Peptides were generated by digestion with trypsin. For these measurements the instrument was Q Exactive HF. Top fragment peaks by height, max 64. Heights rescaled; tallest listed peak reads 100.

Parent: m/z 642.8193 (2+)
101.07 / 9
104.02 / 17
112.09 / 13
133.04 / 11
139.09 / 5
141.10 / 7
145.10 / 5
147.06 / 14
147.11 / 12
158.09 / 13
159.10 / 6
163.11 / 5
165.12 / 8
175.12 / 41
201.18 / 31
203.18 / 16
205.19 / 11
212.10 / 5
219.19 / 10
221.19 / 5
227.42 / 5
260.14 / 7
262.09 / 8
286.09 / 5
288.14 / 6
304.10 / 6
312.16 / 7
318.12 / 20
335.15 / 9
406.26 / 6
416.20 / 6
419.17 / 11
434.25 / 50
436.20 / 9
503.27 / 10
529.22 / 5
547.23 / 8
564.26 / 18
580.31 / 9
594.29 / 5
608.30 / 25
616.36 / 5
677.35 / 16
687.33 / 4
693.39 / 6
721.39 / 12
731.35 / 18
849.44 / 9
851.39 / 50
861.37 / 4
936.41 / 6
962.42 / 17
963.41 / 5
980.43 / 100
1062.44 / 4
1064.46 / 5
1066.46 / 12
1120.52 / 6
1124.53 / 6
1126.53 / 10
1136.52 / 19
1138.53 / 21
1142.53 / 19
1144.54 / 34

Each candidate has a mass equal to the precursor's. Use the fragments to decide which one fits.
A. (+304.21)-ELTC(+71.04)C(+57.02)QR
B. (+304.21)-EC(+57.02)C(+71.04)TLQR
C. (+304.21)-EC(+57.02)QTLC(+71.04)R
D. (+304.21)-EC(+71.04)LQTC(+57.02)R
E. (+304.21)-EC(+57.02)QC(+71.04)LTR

Choice D, (+304.21)-EC(+71.04)LQTC(+57.02)R.

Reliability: 90%
Peak assignments: 175.12 (y1); 335.15 (y2); 436.20 (y3); 564.26 (y4); 677.35 (y5); 851.39 (y6); 434.25 (b1); 608.30 (b2); 721.39 (b3); 849.44 (b4); 158.09 (y1-NH3); 318.12 (y2-NH3); 419.17 (y3-NH3); 547.23 (y4-NH3); 406.26 (a1); 580.31 (a2); 693.39 (a3); 416.20 (int(C(+71.04)LQ)); 101.07 (Q immonium); 112.09 (R-NH3 immonium); 133.04 (C(cam) immonium)